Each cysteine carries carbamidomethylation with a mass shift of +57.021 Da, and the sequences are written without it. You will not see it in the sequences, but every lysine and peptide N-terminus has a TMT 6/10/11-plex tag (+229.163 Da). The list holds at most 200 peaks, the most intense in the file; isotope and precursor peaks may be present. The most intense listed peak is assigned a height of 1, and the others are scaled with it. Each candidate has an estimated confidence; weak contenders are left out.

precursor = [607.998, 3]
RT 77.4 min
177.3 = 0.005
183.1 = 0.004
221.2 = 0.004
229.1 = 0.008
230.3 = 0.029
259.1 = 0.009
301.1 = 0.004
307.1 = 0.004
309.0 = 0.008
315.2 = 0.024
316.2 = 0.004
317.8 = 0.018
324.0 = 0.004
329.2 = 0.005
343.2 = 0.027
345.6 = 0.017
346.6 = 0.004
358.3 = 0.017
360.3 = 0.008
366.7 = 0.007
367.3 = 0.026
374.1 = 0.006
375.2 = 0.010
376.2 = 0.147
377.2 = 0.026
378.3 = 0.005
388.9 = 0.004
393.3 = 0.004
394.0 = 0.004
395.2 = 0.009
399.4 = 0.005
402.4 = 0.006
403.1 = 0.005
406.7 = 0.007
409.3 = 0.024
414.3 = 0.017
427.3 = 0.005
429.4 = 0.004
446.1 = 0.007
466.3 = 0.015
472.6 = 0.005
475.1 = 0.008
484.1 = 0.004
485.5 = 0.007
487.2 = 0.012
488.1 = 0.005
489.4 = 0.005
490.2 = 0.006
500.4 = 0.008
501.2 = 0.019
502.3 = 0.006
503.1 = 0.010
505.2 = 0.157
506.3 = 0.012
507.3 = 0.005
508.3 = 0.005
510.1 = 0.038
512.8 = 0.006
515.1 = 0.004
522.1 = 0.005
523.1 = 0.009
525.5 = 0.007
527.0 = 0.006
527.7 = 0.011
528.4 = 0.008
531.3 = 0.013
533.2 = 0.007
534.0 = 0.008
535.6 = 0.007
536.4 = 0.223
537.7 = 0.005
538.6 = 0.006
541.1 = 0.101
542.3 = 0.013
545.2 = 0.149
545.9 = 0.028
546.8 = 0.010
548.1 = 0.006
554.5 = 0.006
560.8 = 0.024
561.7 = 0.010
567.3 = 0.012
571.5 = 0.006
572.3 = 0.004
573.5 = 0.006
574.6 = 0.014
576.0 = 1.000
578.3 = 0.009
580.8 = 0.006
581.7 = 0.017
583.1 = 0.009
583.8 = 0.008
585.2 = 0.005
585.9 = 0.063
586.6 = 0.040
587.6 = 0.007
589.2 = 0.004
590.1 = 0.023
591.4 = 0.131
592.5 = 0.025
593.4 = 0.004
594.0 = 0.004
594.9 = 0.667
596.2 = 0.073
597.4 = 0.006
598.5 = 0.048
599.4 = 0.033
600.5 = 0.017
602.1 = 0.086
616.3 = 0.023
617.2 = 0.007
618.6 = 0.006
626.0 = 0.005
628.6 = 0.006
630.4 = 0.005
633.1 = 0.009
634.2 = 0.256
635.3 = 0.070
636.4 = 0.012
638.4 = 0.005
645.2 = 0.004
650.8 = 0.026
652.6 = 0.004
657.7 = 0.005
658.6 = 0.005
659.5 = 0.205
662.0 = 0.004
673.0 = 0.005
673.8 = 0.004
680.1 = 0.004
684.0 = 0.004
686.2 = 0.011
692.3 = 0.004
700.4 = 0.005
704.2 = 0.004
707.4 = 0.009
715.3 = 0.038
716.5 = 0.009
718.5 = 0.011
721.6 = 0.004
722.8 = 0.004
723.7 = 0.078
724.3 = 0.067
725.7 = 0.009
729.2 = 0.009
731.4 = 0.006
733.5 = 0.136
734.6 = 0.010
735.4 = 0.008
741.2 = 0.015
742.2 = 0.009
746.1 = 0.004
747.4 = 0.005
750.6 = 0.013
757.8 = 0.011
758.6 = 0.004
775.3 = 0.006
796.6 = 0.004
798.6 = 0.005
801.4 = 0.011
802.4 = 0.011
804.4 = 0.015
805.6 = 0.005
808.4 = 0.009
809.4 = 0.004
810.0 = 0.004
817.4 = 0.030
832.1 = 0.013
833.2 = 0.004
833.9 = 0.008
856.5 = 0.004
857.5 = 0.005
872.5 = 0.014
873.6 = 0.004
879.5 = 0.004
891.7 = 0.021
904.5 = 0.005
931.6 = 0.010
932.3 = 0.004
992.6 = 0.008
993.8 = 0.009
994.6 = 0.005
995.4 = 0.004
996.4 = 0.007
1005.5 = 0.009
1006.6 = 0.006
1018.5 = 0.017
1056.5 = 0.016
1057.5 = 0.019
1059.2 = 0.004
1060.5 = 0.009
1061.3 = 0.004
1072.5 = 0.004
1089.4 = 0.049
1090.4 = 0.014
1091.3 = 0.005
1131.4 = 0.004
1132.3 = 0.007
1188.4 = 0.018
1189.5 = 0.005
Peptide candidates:
- ISCQVNSAVEEK 99%
Mods: only the fixed ones; Taxon: Mus musculus
Ion assignments: a1 = 315.2; b1 = 343.2; y4 2+ = 367.3; y1 = 376.2; y1 iso1 = 377.2; y2 = 505.2; y2 iso1 = 506.3; b8-H2O 2+ = 536.4; b8 2+ = 545.2; b9-H2O 2+ = 585.9; b9 2+ = 594.9; precursor-H2O 3+ = 602.1; y3-H2O = 616.3; y3-H2O iso1 = 617.2; y3 = 634.2; y3 iso1 = 635.3; b10 2+ = 659.5; y4 = 733.5; y4 iso1 = 734.6; b5 = 817.4; b8 = 1089.4; b8 iso1 = 1090.4

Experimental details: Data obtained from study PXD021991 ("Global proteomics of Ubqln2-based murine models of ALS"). The study's record names Homo sapiens and Mus musculus. The peptides result from digestion with trypsin. Frag. method: CID. The fragment scans are low resolution (about ±0.5 m/z).